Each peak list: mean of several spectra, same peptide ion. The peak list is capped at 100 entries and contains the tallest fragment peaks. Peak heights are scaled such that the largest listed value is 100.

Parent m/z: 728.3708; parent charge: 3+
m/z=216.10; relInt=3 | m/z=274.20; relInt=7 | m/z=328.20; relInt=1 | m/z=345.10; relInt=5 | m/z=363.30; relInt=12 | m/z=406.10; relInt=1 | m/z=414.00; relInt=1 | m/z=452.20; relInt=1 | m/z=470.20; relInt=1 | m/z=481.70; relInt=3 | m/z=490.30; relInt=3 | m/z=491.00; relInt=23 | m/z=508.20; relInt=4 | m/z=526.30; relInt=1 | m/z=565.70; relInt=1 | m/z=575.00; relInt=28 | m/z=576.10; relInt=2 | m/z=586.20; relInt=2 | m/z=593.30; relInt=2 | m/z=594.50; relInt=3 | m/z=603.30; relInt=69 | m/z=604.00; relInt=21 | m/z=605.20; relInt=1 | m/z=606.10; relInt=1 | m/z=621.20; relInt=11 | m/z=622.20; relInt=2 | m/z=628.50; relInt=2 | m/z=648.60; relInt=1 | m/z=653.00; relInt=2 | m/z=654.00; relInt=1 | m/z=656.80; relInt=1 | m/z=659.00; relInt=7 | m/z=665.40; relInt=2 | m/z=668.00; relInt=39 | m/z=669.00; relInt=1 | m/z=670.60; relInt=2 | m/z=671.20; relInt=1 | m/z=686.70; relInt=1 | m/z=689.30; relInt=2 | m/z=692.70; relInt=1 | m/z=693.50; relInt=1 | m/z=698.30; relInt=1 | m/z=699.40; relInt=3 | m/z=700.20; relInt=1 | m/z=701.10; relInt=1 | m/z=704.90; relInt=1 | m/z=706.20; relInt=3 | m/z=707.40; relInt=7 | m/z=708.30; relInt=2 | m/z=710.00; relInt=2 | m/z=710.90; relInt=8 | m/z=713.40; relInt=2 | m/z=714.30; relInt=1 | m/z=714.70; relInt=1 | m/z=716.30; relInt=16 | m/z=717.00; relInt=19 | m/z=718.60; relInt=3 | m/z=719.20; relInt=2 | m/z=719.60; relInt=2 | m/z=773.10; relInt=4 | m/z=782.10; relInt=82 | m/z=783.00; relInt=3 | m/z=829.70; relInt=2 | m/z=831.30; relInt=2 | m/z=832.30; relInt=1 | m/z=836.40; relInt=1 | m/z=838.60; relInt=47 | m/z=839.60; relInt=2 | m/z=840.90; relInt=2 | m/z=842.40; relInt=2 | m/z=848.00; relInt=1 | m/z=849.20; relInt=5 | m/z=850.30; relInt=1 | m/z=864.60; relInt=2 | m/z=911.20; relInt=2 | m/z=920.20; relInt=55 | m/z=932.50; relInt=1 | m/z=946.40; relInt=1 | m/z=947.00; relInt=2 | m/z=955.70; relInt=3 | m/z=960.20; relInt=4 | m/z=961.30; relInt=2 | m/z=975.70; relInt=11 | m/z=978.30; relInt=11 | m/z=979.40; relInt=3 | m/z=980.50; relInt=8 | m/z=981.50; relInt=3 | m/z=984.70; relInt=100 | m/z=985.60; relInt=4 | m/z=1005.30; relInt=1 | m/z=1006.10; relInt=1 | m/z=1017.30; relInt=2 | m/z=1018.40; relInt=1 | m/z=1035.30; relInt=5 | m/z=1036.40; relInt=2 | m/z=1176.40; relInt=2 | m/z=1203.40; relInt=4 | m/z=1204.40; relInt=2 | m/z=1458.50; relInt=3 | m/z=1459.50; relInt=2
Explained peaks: 216.10 b2 | 274.20 y2 | 345.10 b3 | 363.30 y6 2+ | 491.00 y9 2+ or b4-NH3 | 508.20 b4 | 575.00 y11 2+ | 603.30 y12 2+ | 621.20 b5 | 622.20 b5 isotope | 628.50 y5 | 668.00 y13 2+ | 699.40 y19 3+ | 707.40 y6-H2O | 708.30 y6-H2O isotope | 716.30 b6-H2O or y14-H2O 2+ | 782.10 y15 2+ | 838.60 y16 2+ | 849.20 b7 | 850.30 b7 isotope | 920.20 y17 2+ | 955.70 b18 2+ | 975.70 y18-H2O 2+ | 978.30 b8 | 979.40 b8 isotope | 980.50 y9 | 981.50 y9 isotope | 984.70 y18 2+ | 1035.30 b9 | 1036.40 b9 isotope | 1203.40 b11 | 1204.40 b11 isotope | 1458.50 b14 | 1459.50 b14 isotope
Putative peptide: SQEYLLDEGPAPGTPPKEVR
How sure: 99%
Not ruled out: none found
Formula: C96H151N25O33; Calculated monoisotopic mass: 2182.0906 Da; Share of listed intensity explained: 78%; Bond coverage: 12 of 19; Protein match: Caskin-1 (Caskin1, Q8VHK2)

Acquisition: Organism: Rattus norvegicus. Precursors were fragmented using CID. Fragment masses are of low resolution, good to about 0.5 m/z.